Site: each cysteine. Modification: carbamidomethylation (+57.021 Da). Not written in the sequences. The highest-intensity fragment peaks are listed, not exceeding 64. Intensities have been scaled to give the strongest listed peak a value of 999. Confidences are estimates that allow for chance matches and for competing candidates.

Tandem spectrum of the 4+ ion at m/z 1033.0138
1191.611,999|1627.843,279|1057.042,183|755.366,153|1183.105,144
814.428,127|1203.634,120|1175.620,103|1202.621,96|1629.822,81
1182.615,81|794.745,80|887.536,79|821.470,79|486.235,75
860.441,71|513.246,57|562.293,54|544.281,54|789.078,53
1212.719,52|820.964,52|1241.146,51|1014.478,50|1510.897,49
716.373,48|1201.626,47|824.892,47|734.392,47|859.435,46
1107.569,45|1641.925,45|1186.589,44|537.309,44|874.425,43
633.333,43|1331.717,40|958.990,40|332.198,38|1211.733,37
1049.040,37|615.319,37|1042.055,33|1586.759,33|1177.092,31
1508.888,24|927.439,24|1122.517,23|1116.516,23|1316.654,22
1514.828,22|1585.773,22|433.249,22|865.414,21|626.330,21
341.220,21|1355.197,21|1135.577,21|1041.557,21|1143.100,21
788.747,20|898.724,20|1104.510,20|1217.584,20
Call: LFATEATSDWLNANNVPATPVAW(+31.99)PSQEGQNPSLSSIRK
Confidence: uncertain, 40%
Alternatives: another sequence or form [uncertain, 60%]
Assignments:
- 332.20: b3+
- 433.25: b4+
- 486.24: int PVAW(+31.99)
- 537.31: int PATPVA
- 544.28: b5-H2O+
- 562.29: b5+
- 615.32: b6-H2O+
- 633.33: b6+
- 716.37: b7-H2O+
- 794.75: y22+++
- 814.43: y15++
- 887.54: y8+
- 958.99: y17++
- 1057.04: y19++
- 1104.51: b10-H2O+
- 1107.57: y20++
- 1122.52: b10+
- 1143.10: y21++
- 1182.62: y22-H2O++
- 1183.11: y22-NH3++
- 1191.61: y22++
- 1217.58: b11-H2O+
- 1241.15: y23++
- 1355.20: y25++
- 1627.84: y15+

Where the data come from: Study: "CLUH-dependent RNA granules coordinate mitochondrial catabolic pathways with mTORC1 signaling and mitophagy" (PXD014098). The specimen is from Mus musculus. Sample conditions: material: primary hepatocytes; genotype: liver-specific Cluh knockout. The protease used was trypsin. Setup: Q Exactive, HCD.